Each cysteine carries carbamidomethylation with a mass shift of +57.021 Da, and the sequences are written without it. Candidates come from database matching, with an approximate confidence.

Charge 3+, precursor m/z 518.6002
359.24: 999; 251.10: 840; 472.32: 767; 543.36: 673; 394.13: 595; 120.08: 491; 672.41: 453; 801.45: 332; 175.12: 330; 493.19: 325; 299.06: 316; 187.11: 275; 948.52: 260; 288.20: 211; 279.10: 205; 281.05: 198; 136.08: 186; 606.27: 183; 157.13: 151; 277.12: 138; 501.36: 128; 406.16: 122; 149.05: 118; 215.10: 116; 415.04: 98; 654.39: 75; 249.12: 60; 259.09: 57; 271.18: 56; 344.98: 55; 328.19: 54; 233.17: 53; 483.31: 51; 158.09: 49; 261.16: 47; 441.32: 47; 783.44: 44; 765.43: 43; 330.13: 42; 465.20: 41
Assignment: DYDVLFEEAIALR
Match probability: 0.99
Mods: none
Chemical formula: C71H108N16O23
Theoretical neutral mass: 1552.7773 Da
Precursor mass error: +0.9 ppm
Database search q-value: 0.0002
Protein match: Alkyl hydroperoxide reductase C (ahpC, P21762)
Position in protein: 112-124
Peak annotations: y1 175.12, y2 288.20, y3 359.24, y4 472.32, y5 543.36, y6 672.41, y7 801.45, y8 948.52, b2 279.10, b3 394.13, b4 493.19, b5 606.27, y1-NH3 158.09, y2-NH3 271.18, y6-H2O 654.39, y7-H2O 783.44, a2 251.10, a4 465.20, int. DV-CO 187.11, int. DV 215.10, int. LF-CO 233.17, int. FE-CO 249.12, int. EE 259.09, int. LF 261.16, int. FE 277.12, int. DVL 328.19, int. EEA 330.13, int. FEE 406.16, immonium F 120.08, immonium Y 136.08

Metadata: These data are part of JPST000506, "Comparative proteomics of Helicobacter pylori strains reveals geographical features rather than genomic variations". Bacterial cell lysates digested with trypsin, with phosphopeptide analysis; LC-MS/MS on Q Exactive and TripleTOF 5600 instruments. Sample conditions: organism: Helicobacter pylori. Enzymatic digestion was performed using trypsin.